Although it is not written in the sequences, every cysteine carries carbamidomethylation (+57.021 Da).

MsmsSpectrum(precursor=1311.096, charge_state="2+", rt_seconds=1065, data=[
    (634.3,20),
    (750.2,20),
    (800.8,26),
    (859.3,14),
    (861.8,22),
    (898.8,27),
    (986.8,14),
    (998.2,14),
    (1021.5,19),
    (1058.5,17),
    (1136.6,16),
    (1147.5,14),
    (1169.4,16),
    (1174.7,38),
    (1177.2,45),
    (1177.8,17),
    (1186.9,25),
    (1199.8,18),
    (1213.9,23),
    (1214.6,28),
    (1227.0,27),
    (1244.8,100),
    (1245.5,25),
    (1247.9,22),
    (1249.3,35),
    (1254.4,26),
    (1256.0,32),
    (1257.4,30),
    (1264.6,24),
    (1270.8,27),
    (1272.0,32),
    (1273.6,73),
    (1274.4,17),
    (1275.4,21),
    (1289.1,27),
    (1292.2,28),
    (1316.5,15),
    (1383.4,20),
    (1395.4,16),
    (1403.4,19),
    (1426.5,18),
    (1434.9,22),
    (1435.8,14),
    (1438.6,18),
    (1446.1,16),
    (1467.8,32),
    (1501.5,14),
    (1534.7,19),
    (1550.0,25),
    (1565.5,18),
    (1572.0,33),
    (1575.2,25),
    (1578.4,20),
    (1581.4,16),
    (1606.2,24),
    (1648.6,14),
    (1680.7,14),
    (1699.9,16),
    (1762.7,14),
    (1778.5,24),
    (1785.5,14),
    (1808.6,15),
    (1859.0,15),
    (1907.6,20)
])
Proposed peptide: LHPESKDDKHGSYENAVHSGALDD
Match confidence: high
Calculated mass: 2620.1790 Da
Cleavages seen: 3 of 23
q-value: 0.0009
Taxon: Mus musculus
Observed mass: 2620.177 Da
Residues the ladder does not order: L1-D8, H10-A16, V17-D24
Assigned peaks: {"1177.2": "y22-H2O^2", "1244.8": "b11 or b23^2", "1572.0": "y15", "1699.9": "y16", "1808.6": "b16"}

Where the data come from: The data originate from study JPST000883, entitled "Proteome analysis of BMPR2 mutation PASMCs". The biological source of the sample is Mus musculus. Sample conditions: material: pulmonary artery smooth muscle cells; genotype: BMPR2 mutant, PERK conditional knockout; treatment: hypoxia. Proteins were proteolysed with trypsin. Data were collected on Orbitrap Fusion ETD. Fragment masses are of low resolution, good to about 0.5 m/z.